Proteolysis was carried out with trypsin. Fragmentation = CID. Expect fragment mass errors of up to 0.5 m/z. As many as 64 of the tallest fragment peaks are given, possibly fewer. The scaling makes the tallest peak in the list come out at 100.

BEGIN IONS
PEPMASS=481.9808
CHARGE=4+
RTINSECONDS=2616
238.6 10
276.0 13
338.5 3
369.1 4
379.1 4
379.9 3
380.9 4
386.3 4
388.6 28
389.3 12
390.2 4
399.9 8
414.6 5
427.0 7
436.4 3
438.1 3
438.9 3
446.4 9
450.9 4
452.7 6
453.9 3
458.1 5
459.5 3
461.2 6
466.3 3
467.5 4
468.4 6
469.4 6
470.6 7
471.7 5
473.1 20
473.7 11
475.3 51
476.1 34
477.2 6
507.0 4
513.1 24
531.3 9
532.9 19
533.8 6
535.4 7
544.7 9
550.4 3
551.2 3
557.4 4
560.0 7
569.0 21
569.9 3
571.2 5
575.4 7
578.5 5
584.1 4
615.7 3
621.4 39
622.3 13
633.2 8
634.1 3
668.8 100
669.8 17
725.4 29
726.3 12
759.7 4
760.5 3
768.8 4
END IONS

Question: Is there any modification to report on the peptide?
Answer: Modifications to report: none.

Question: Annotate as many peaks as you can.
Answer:
b12^2+	668.8
b13^2+	725.4
b14^3+	513.1
y2	276.0
y3	389.3
y4^2+	238.6
y3 isotope	390.2

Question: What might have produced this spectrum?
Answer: AMLHQEGHMDDALSLTR (secure, 99%)

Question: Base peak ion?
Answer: The ion b12^2+ gives the peak at m/z 668.8; it corresponds to the first 12 residues (AMLHQEGHMDDA), charge 2+.

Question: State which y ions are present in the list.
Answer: y2, y3 and y4.

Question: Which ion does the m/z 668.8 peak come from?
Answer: m/z 668.8 is assigned as b12^2+, that is, the first 12 residues (AMLHQEGHMDDA), charge 2+.

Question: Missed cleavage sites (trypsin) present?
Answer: No site was missed.